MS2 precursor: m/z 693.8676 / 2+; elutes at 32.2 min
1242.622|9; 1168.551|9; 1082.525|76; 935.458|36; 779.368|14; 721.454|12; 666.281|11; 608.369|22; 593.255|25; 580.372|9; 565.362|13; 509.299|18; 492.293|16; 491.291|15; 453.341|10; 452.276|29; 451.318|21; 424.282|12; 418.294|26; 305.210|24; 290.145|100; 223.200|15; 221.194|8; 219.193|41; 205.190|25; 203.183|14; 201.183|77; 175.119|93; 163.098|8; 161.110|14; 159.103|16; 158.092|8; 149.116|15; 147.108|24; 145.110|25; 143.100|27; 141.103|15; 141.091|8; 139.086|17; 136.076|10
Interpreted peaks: 175.119: y1 +R; 290.145: y2 +D; 666.281: y5 +FND; 779.368: y6 +L; 935.458: y8 +GV; 452.276: b1 +(itraq8)-F; 509.299: b2 +G; 608.369: b3 +V; 721.454: b4 +L; 158.092: y1-17; 491.291: b2-18; 424.282: a1; 580.372: a3; 305.210: tag ion
Top hit: (itraq8)-FGVLFNDDR [99%]
Mods: an iTRAQ 8-plex tag on the N-terminus
Theoretical neutral mass: 1385.7246 Da
Backbone bonds with an ion: 6 of 8
Organism: Acanthochromis polyacanthus
Neutral mass: 1385.721 Da
Order taken from the database: F5-D7

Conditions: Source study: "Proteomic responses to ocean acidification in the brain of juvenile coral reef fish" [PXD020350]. The origin of the sample is Acanthochromis polyacanthus. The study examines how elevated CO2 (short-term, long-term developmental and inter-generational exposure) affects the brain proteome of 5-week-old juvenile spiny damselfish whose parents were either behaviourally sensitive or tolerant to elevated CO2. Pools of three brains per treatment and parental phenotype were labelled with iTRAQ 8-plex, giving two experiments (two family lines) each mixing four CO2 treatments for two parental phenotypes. The sample: material: whole brain; time: juvenile, 5 weeks old; extract: protein, tryptic peptides, SCX fractionated; mixed channels: control and elevated CO2 (short-term, long-term, inter-generational) for sensitive and tolerant parental phenotypes. enzyme=trypsin. Source instrument: Q Exactive HF.